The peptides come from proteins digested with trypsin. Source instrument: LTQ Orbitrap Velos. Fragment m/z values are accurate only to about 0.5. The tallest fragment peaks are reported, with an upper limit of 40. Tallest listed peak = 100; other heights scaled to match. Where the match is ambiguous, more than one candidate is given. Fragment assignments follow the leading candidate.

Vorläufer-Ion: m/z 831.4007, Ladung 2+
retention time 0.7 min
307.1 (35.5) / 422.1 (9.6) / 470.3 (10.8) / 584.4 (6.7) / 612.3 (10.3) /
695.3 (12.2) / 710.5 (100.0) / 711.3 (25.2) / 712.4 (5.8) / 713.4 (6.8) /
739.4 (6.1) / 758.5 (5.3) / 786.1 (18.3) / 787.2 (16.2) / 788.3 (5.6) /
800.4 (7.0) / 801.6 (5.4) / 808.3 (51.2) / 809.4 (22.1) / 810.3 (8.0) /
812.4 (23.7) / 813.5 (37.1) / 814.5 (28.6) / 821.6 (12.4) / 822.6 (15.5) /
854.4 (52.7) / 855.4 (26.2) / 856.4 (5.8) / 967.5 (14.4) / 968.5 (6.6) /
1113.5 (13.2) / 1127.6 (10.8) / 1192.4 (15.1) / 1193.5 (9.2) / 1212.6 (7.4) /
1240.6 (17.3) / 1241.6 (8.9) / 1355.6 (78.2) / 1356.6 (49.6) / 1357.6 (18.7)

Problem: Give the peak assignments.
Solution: 307.1 y2, 422.1 y3, 695.3 y5, 808.3 y6, 1192.4 y10, 710.5 y12^2, 470.3 b4, 739.4 b7, 854.4 b8, 967.5 b9, 1127.6 b10, 1240.6 b11, 1355.6 b12, 758.5 b13^2, 1212.6 a11, 822.6 parent-18^2, 809.4 y6 M+1, 855.4 b8 M+1, 968.5 b9 M+1, 1193.5 y10 M+1, 1241.6 b11 M+1, 1356.6 b12 M+1

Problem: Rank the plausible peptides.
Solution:
1. LEARPTADLC(cam)IDC(cam)K, probability 99%

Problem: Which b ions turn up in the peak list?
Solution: b4, b7, b8, b9, b10, b11, b12 and b13.

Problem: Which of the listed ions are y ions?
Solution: y2, y3, y5, y6, y10 and y12.